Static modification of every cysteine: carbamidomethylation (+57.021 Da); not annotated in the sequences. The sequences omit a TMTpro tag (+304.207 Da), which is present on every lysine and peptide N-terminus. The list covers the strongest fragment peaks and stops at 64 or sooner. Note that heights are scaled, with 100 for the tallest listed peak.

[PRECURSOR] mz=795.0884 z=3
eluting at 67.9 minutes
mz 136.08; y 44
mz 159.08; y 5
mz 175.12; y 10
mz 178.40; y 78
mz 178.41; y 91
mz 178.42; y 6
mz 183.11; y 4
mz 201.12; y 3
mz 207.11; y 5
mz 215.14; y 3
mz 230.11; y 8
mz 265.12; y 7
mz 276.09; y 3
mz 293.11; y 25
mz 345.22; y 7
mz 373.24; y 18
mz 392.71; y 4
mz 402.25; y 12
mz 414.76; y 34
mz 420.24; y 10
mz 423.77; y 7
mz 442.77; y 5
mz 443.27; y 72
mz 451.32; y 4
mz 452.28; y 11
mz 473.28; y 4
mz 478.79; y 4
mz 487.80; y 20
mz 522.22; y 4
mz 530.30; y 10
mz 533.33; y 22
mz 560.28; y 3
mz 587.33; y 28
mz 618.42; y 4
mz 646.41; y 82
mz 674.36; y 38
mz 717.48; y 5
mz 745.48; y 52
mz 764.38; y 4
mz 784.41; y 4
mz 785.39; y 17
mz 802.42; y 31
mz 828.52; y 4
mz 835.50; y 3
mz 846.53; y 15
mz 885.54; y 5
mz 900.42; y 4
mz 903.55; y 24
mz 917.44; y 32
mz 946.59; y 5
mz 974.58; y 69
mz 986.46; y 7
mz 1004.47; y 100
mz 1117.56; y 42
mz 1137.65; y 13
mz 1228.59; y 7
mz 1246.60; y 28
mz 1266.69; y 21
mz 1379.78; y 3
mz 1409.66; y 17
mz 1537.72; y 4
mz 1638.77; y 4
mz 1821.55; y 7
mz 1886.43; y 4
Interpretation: DLLVTGAYEISDQSGGAGGLR (99%)
Elemental formula: C96[13C]7H168N26[15N]2O36
Calculated monoisotopic mass: 2382.2352 Da
Cleavages seen: 19 of 20
Species: Homo sapiens
Observed mass: 2382.243 Da
Order taken from the database: G19-L20
Peak assignments:
  175.12 y1
  345.22 y3
  402.25 y4
  473.28 y5
  530.30 y6
  587.33 y7
  674.36 y8
  802.42 y9
  917.44 y10
  1004.47 y11
  1117.56 y12
  1246.60 y13
  1409.66 y14
  1537.72 y16
  1638.77 y17
  420.24 b1
  533.33 b2
  646.41 b3
  745.48 b4
  846.53 b5
  903.55 b6
  974.58 b7
  1137.65 b8
  1266.69 b9
  1379.78 b10
  784.41 y9-H2O
  785.39 y9-NH3
  392.71 y9-H2O^2+
  900.42 y10-NH3
  986.46 y11-H2O
  1228.59 y13-H2O
  828.52 b5-H2O
  885.54 b6-H2O
  618.42 a3
  717.48 a4
  946.59 a7
  159.08 internal TG
  183.11 internal VT-H2O
  201.12 internal VT
  230.11 internal TGA
  265.12 internal YE-CO
  293.11 internal YE
  136.08 imm Y

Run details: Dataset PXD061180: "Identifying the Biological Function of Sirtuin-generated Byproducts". Species sampled: Homo sapiens. Sample details: strain: HCT116; material: cell lysate; extract: soluble fraction after 48-58 °C heat gradient; multiplexed treatments: water control, O-acetyl-ADP-ribose, ADP-ribose, nicotinamide, NAD, AMP (1 mM each). Protease: trypsin. Fragmentation was carried out by HCD, with Orbitrap Fusion Lumos as the instrument.